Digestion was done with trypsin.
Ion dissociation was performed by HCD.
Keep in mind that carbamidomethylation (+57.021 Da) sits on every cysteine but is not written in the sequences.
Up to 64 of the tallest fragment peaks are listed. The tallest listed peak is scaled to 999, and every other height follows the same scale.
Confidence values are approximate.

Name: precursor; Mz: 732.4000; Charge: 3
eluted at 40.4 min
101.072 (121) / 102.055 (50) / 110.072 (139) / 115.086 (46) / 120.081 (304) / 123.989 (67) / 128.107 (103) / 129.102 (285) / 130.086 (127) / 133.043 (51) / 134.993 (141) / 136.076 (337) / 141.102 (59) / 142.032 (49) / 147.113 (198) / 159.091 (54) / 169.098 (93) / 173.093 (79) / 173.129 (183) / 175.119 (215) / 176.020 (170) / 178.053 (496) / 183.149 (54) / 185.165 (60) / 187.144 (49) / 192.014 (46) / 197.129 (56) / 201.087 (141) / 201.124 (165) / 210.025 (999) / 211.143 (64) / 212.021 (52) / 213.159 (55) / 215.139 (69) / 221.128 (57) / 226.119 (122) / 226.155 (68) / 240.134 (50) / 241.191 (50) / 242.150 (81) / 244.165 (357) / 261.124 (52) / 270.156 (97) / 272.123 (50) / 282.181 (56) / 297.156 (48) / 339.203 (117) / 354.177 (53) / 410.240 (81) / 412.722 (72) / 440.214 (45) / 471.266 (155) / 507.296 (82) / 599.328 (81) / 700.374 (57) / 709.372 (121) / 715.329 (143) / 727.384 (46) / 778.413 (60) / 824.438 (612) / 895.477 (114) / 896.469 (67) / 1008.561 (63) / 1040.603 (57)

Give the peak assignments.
{"175.119": "y1", "471.266": "y4", "599.328": "y5", "727.384": "y6", "824.438": "y7", "412.722": "y7²⁺", "895.477": "y8", "1008.561": "y9", "201.087": "b2", "272.123": "b3", "440.214": "b5", "778.413": "b8", "173.093": "a2", "240.134": "int APA", "282.181": "int APL", "297.156": "int QPA", "339.203": "int PLQ", "354.177": "int PQQ", "410.240": "int APLQ", "507.296": "int PAPLQ", "101.072": "imm. Q", "102.055": "imm. E"}

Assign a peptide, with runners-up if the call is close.
  AEAPAPLQPALQLAPQQPQAR - high, 99%

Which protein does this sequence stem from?
Testis-expressed protein 38 (TEX38, Q6PEX7), residues 122 to 142.

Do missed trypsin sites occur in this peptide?
Missed cleavages: none.

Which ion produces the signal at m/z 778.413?
The ion observed at m/z 778.413 is b8. It represents the first 8 residues (AEAPAPLQ), charge 1+.